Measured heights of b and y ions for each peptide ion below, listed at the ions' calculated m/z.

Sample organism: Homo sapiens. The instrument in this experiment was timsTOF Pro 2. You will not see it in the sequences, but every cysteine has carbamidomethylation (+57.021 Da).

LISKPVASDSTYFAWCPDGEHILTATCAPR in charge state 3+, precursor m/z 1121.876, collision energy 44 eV
911.520 [999] [b9], 604.287 [923] [y5], 663.335 [763] [y12++],
675.324 [728] [y6], 740.888 [721] [b14++], 913.943 [694] [b16++],
776.372 [624] [y7], 638.424 [555] [b6], 1002.540 [555] [y9],
442.302 [548] [b4], 1409.731 [500] [b13], 1262.663 [486] [b12],
769.375 [479] [y14++], 539.355 [472] [b5], 570.303 [416] [y10++],
889.456 [284] [y8], 1461.663 [208] [y26++]

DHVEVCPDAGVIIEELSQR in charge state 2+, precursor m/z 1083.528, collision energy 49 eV
580.273 [999] [b5], 503.294 [947] [y4], 761.379 [932] [y6],
987.547 [903] [y8], 1426.754 [807] [y13], 952.383 [740] [b8],
740.303 [733] [b6], 1586.784 [696] [y14], 253.093 [688] [b2],
352.162 [681] [b3], 837.356 [607] [b7], 1086.615 [599] [y9],
481.204 [592] [b4], 874.463 [511] [y7], 1080.442 [459] [b10],
1214.674 [311] [y11], 632.336 [155] [y5]

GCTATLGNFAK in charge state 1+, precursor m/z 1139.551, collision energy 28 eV
491.192 [999] [b5], 649.367 [771] [y6], 536.283 [629] [y5],
993.446 [567] [b10], 775.340 [481] [b8]

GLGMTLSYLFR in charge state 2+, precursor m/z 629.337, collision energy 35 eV
685.367 [999] [y5], 798.451 [736] [y6], 1030.539 [466] [y8],
899.499 [432] [y7], 228.134 [253] [b3], 322.187 [251] [y2],
460.222 [215] [b5], 1087.560 [174] [y9], 435.271 [164] [y3],
359.175 [162] [b4], 598.335 [145] [y4], 936.486 [130] [b9]